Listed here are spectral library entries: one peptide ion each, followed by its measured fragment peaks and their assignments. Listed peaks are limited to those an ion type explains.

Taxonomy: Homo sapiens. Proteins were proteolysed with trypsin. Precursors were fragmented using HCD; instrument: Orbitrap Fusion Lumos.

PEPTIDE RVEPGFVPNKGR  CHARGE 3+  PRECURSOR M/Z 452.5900
#1 [120.0807]=226 [b2-NH3++]
#2 [175.1187]=44 [y1]
#3 [277.6555]=35 [y5-NH3++]
#4 [286.1688]=332 [y5++]
#5 [335.7030]=40 [y6++]
#6 [360.2349]=49 [y3]
#7 [385.2190]=57 [b3]
#8 [474.2776]=114 [y4]
#9 [539.2927]=372 [b5]
#10 [554.3036]=46 [y5-NH3]
#11 [571.3301]=999 [y5]
#12 [658.3657]=155 [a6]
#13 [670.3983]=49 [y6]
#14 [686.3607]=697 [b6]
#15 [757.4338]=166 [a7]
#16 [785.4289]=141 [b7]
Reliability: 99%

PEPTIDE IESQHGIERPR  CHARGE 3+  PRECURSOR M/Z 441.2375
#1 [175.1185]=41 [y1]
#2 [215.1386]=215 [a2]
#3 [243.1334]=83 [b2]
#4 [272.1711]=31 [y2]
#5 [360.5276]=51 [y9+++]
#6 [364.2136]=57 [y6++]
#7 [424.2294]=53 [y7-NH3++]
#8 [428.2721]=31 [y3]
#9 [432.7429]=154 [y7++]
#10 [488.2587]=34 [y8-NH3++]
#11 [496.7722]=64 [y8++]
#12 [531.7755]=68 [y9-NH3++]
#13 [540.2878]=999 [y9++]
#14 [595.8036]=204 [y10-H2O++]
#15 [604.8090]=763 [y10++]
#16 [710.3929]=29 [y6-NH3]
#17 [727.4203]=37 [y6]
Reliability: 99%

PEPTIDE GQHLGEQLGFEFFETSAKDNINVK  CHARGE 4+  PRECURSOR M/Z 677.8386
#1 [249.1230]=144 [int. FE-CO]
#2 [277.1180]=239 [int. FE]
#3 [375.6799]=147 [b7++]
#4 [436.2299]=124 [b4]
#5 [545.2980]=162 [y10++]
#6 [609.8193]=193 [y11++]
#7 [622.2936]=237 [b6]
#8 [683.3533]=492 [y12++]
#9 [702.3773]=117 [y6]
#10 [750.3519]=739 [b7]
#11 [756.8871]=842 [y13++]
#12 [812.4033]=182 [y14-H2O++]
#13 [821.4083]=706 [y14++]
#14 [830.4720]=143 [y7]
#15 [863.4357]=186 [b8]
#16 [894.9423]=398 [y15++]
#17 [901.5084]=119 [y8]
#18 [920.4567]=338 [b9]
#19 [923.4530]=999 [y16++]
#20 [979.9949]=201 [y17++]
#21 [988.5403]=232 [y9]
#22 [1071.5771]=157 [y10-H2O]
#23 [1089.5879]=286 [y10]
#24 [1218.6299]=211 [y11]
#25 [1365.6982]=131 [y12]
Reliability: 99%

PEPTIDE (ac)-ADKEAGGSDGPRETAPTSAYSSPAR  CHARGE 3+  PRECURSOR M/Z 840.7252
#1 [175.1189]=31 [y1]
#2 [244.1291]=144 [int. DK]
#3 [326.1822]=33 [y3-NH3]
#4 [339.1664]=42 [b3-H2O]
#5 [357.1768]=52 [b3]
#6 [373.1720]=34 [int. DKE]
#7 [468.2089]=141 [b4-H2O]
#8 [486.2195]=192 [b4]
#9 [517.2729]=31 [y5]
#10 [518.7565]=43 [y10++]
#11 [557.2565]=106 [b5]
#12 [680.3359]=51 [y6]
#13 [742.8340]=38 [b15++]
#14 [751.3732]=32 [y7]
#15 [764.6997]=145 [y23+++]
#16 [803.0421]=93 [y24+++]
#17 [824.4081]=850 [y16++]
#18 [834.7217]=130 [parent-H2O+++]
#19 [838.4055]=55 [y8]
#20 [873.3583]=134 [b9]
#21 [881.9207]=39 [y17++]
#22 [925.4373]=52 [y18++]
#23 [939.4524]=32 [y9]
#24 [953.9481]=134 [y19++]
#25 [982.4586]=628 [y20++]
#26 [1008.9721]=32 [y21-H2O++]
#27 [1017.9771]=999 [y21++]
#28 [1036.5052]=167 [y10]
#29 [1073.4933]=119 [y22-H2O++]
#30 [1082.4985]=841 [y22++]
#31 [1107.5425]=45 [y11]
#32 [1146.5463]=46 [y23++]
#33 [1484.6600]=30 [b15]
Reliability: 99%

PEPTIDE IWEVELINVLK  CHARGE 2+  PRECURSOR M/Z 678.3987
#1 [129.1021]=118 [y1-H2O]
#2 [147.1126]=77 [y1]
#3 [159.0915]=143 [imm(W)]
#4 [272.1753]=386 [a2]
#5 [300.1703]=423 [b2]
#6 [316.1288]=125 [int. WE]
#7 [429.2128]=209 [b3]
#8 [473.3076]=152 [y4]
#9 [586.3915]=114 [y5]
#10 [699.4750]=175 [y6]
#11 [828.5173]=350 [y7]
#12 [927.5855]=512 [y8]
#13 [1038.6166]=125 [y9-H2O]
#14 [1056.6277]=999 [y9]
#15 [1242.7064]=135 [y10]
Reliability: 99%